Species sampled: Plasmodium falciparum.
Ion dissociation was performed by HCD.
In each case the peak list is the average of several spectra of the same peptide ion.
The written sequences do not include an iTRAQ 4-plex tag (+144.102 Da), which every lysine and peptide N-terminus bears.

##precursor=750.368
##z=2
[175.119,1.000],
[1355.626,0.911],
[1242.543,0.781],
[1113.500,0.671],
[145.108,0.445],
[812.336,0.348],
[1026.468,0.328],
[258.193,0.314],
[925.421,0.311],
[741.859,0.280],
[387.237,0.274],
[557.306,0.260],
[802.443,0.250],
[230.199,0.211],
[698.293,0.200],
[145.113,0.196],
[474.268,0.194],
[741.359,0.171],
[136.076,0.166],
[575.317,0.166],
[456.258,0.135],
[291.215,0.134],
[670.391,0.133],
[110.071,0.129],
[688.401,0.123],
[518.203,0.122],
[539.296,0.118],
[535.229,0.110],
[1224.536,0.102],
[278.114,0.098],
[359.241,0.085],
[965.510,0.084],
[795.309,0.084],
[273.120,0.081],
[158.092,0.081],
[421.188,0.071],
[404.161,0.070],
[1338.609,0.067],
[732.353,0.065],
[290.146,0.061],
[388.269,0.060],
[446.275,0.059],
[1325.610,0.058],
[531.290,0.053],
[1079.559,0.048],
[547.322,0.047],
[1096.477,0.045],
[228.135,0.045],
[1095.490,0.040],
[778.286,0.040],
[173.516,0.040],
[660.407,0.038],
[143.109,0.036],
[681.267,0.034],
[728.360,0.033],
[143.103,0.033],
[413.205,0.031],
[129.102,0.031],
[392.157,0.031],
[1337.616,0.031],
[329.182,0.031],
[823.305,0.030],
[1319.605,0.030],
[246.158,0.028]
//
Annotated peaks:
175.119 → y1 +R
290.146 → y2 +D
421.188 → y3 +M
535.229 → y4 +N
698.293 → y5 +Y
812.336 → y6 +N
925.421 → y7 +L
1026.468 → y8 +T
1113.500 → y9 +S
1242.543 → y10 +E
258.193 → b1 +L
387.237 → b2 +E
474.268 → b3 +S
575.317 → b4 +T
688.401 → b5 +L
802.443 → b6 +N
965.510 → b7 +Y
1079.559 → b8 +N
1325.610 → b10 +MD
158.092 → y1-NH3
273.120 → y2-NH3
404.161 → y3-NH3
518.203 → y4-NH3
681.267 → y5-NH3
795.309 → y6-NH3
1095.490 → y9-H2O
1096.477 → y9-NH3
1224.536 → y10-H2O
456.258 → b3-H2O
557.306 → b4-H2O
670.391 → b5-H2O
230.199 → a1
359.241 → a2
446.275 → a3
547.322 → a4
660.407 → a5
741.359 → prec-H2O²⁺
741.859 → prec-NH3²⁺
228.135 → int(LN)
278.114 → int(NY)
329.182 → int(TLN)
392.157 → int(NYN)
136.076 → immonium Y
145.108 → cleaved tag
Candidates, best first:
1) LESTLNYNMDR	almost certain, 99%
Modified residues: only the fixed ones; Molecular formula: C60[13C]3H102N17[15N]O22S